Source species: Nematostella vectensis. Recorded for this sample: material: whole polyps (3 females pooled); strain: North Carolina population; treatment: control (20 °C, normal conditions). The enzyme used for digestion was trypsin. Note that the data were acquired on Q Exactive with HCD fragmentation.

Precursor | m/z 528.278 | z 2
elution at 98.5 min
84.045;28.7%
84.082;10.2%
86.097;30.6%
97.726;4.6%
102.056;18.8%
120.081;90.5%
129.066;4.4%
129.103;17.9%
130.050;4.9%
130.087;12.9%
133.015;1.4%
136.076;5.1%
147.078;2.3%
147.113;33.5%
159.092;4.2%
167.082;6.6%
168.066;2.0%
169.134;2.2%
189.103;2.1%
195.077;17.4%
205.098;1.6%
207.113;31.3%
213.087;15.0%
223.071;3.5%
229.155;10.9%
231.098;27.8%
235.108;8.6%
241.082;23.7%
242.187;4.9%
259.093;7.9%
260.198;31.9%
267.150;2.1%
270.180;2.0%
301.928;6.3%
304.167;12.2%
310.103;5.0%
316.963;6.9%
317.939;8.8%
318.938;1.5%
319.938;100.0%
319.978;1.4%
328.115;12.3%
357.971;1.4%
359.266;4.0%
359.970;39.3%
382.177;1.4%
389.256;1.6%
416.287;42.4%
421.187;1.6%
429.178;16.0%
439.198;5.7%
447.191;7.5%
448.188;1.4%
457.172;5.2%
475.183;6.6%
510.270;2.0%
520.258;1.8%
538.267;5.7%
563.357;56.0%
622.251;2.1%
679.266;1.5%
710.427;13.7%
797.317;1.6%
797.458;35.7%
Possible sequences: {"EESFFGVIK": 0.99}
Mods: none; Formula: C50H74N10O15; Intensity explained: 65%; Backbone bonds with an ion: 7 of 8; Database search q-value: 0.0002; Source protein: Spectrin beta chain (NEMVEDRAFT_v1g165235, A7S1C0)
Identified fragments:
ion	m/z
immonium E-H2O	84.045
immonium K-NH3	84.082
immonium L/I	86.097
a(1)	102.056
immonium F	120.081
y(1)-H2O	129.103
y(1)-NH3	130.087
y(1)	147.113
FG internal	205.098
SF-CO internal	207.113
a(2)	231.098
SF internal	235.108
b(2)-H2O	241.082
y(2)-H2O	242.187
b(2)	259.093
y(2)	260.198
GVI internal	270.180
FGV internal	304.167
b(3)-H2O	328.115
y(3)	359.266
SFF internal	382.177
y(4)	416.287
SFFG internal	439.198
b(4)-H2O	475.183
y(5)	563.357
b(5)-H2O	622.251
y(6)	710.427
y(7)	797.458